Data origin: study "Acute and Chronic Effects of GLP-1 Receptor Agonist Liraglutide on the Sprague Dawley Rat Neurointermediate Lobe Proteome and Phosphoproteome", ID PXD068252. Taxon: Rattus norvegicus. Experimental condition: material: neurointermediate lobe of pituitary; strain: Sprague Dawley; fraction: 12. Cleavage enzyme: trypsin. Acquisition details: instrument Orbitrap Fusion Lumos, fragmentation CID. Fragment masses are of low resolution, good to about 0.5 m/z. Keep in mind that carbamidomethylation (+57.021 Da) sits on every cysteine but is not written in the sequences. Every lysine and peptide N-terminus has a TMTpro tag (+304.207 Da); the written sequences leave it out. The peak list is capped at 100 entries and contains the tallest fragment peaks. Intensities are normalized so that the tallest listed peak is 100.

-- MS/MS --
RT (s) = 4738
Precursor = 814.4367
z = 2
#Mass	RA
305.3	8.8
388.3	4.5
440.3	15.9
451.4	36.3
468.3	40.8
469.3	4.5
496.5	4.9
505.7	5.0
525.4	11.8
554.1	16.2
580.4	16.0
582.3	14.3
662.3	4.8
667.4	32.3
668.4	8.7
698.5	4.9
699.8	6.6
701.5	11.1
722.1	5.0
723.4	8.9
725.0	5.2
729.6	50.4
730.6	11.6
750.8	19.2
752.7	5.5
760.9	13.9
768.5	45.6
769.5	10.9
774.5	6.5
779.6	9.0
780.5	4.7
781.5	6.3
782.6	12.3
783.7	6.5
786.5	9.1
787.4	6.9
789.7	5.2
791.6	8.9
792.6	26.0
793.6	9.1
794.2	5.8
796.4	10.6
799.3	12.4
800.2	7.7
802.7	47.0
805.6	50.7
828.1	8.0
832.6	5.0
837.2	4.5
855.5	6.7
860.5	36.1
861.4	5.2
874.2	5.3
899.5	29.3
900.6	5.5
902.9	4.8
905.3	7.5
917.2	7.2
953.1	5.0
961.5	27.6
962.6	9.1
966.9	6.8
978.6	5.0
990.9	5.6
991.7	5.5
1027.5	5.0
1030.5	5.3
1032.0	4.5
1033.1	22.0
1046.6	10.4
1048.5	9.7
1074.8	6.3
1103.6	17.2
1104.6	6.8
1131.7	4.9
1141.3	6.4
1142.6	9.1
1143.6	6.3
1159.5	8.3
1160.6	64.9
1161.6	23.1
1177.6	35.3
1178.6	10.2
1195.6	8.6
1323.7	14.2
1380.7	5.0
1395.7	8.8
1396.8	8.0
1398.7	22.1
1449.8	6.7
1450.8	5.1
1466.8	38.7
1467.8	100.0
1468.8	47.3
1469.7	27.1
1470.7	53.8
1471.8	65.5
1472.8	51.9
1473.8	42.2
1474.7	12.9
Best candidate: YGGFMTSEK
Estimated confidence: high, 99%
Next best: none found
Elemental formula: C61[13C]14H116N12[15N]4O21S
Precursor mass error: +1.0 ppm
Share of listed intensity explained: 37%
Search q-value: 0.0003
Protein: Pro-opiomelanocortin (Pomc, P01194)
Location: 205-213
Taxon: Rattus norvegicus
Neutral mass: 1626.859 Da
Order taken from the database: none
Peak identities:
mz,ion
1160.6,y8
805.6,parent-H2O++
768.5,y4
468.3,b1
451.4,y1
860.5,b5
1177.6,b8
667.4,y3
899.5,y5
961.5,b6
1161.6,y8 isotope
1103.6,y7
580.4,y2
440.3,a1
582.3,b3
525.4,b2
701.5,a4
769.5,y4 isotope
1046.6,y6
1178.6,b8 isotope
1048.5,b7
962.6,b6 isotope
668.4,y3 isotope
1159.5,b8-H2O
1104.6,y7 isotope
900.6,y5 isotope
1030.5,b7-H2O
861.4,b5 isotope
832.6,a5
469.3,b1 isotope